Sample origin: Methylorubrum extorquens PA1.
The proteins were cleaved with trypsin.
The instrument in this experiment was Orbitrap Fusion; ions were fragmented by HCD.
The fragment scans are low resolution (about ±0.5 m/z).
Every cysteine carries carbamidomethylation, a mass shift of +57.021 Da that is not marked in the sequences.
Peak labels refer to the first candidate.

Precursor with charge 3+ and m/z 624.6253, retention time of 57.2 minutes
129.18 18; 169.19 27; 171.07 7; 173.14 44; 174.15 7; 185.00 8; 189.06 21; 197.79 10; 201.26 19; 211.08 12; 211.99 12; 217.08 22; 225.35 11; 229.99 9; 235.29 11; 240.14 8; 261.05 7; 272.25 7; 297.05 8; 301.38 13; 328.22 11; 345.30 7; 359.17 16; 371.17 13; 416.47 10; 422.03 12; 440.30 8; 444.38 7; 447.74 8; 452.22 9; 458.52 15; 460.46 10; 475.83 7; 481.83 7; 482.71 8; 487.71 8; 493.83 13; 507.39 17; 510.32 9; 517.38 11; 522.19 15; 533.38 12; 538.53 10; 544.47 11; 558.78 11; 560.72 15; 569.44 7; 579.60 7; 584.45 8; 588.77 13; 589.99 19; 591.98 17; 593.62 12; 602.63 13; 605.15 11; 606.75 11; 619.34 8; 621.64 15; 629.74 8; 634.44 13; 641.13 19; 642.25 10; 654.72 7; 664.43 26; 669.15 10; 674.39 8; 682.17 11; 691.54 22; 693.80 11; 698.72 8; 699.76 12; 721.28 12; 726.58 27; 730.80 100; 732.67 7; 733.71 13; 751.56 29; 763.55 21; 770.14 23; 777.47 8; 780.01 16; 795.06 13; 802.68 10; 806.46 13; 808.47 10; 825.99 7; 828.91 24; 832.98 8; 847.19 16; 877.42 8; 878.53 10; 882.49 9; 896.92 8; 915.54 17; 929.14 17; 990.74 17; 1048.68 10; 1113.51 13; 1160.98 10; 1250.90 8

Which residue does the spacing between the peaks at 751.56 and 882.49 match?
The two peaks differ by 130.93; this matches methionine (M), residue mass 131.04.

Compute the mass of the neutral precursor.
It is 1870.854 Da, since (m/z − 1.00728) × 3 gives that value.

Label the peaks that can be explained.
y4 at 522.19 | y6 +AA at 664.43 | y7 +S at 751.56 | y8 +M at 882.49 | y12++ at 682.17 | y13++ +P at 730.80 | y14++ +V at 780.01 | b2 +SE at 217.08 | b5 +PVP at 510.32 | b9 at 990.74 | b11++ +MS at 605.15

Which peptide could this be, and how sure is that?
SEPVPLHDDMSAAEAFR 99%

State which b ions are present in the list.
b2, b5, b9 and b11.

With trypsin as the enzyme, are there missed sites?
The peptide contains none.

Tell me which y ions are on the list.
y4, y6, y7, y8, y12, y13 and y14.

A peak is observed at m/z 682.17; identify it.
Identity of m/z 682.17: y12++ - the last 12 residues (LHDDMSAAEAFR), charge 2+.